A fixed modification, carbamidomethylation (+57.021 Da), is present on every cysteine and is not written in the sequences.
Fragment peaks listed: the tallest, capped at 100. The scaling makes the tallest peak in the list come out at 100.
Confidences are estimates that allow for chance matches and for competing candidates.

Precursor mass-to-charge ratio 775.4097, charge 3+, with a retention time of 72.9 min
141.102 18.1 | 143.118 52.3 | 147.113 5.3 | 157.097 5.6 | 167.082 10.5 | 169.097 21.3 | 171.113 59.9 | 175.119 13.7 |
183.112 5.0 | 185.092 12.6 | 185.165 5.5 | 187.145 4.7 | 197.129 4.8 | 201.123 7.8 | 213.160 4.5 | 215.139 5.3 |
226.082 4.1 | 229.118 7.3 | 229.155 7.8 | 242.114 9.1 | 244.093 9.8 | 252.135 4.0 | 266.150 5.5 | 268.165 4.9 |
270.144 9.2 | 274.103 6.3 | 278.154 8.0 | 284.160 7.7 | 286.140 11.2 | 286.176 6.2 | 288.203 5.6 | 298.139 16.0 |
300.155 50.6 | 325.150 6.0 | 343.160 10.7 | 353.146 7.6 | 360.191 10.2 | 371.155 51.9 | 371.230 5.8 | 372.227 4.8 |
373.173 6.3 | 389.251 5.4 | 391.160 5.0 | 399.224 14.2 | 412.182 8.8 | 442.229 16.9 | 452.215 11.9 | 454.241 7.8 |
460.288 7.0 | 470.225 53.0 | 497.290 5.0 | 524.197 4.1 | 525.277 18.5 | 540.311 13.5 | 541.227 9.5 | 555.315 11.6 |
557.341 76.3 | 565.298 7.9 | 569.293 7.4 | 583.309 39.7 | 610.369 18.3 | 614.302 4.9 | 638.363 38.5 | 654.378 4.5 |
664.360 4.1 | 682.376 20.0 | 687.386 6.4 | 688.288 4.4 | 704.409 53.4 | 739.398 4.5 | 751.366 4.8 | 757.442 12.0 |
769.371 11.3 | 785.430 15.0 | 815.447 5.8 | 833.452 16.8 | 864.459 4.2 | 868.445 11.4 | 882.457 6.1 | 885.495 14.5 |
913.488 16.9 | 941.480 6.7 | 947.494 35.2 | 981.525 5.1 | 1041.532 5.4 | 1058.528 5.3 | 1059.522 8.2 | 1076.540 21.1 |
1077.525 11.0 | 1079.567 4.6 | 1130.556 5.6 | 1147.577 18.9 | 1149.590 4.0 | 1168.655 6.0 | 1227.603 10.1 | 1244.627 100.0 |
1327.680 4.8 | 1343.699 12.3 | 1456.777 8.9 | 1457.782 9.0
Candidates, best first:
#1 GLEVPSGEVIVPAENEFPATIR (0.99)
PTMs: none; Molecular formula: C104H166N26O34; Error: +0.6 ppm; Cleavages seen: 18 of 21; Specificity: one end was not made by the enzyme
Fragment annotation:
141.102	int(PA-CO)
143.118	a2
157.097	int(PS-CO)
167.082	int(PS-H2O)
169.097	int(PA)
171.113	b2
175.119	y1
185.092	int(PS)
185.165	int(VI-CO)
187.145	int(TI-CO)
197.129	int(VP)
201.123	int(EV-CO)
213.160	int(VI)
215.139	int(TI)
226.082	int(EN-H2O)
229.118	int(EV)
242.114	int(PSG)
244.093	int(EN)
252.135	int(PAT-H2O)
266.150	int(VPS-H2O)
268.165	int(VPA)
270.144	int(PAT)
274.103	int(SGE)
284.160	int(VPS)
286.140	int(GEV)
286.176	int(ATI)
288.203	y2
298.139	int(PAE)
300.155	b3
371.155	int(PSGE)
371.230	a4
372.227	y3-NH3
373.173	int(SGEV)
389.251	y3
391.160	int(NEF)
399.224	b4
412.182	int(PAEN)
460.288	y4
470.225	int(PSGEV)
540.311	y5-NH3
541.227	int(PAENE)
555.315	a6
557.341	y5
565.298	b6-H2O
583.309	b6
614.302	y11-NH3²⁺
687.386	y6-NH3
704.409	y6
751.366	b8-H2O
769.371	b8
815.447	y7-H2O
833.452	y7
868.445	b9
947.494	y8
981.525	b10
1058.528	y9-H2O
1076.540	y9
1130.556	y10-NH3
1147.577	y10
1227.603	y11-NH3
1244.627	y11
1343.699	y12
1456.777	y13
1457.782	y13 iso1

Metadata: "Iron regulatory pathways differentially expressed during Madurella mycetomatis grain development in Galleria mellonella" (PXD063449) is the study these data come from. Taxon: Madurella mycetomatis. Recorded for this sample: strain: MM55; material: mycelia; treatment: iron limitation; time: 7 days; medium: iron-deplete yeast nitrogen base with glucose and glutamine, pH 6.5; extract: SDS lysate, FASP tryptic digest. Enzymatic digestion was performed using trypsin. These are HCD spectra acquired on Q Exactive.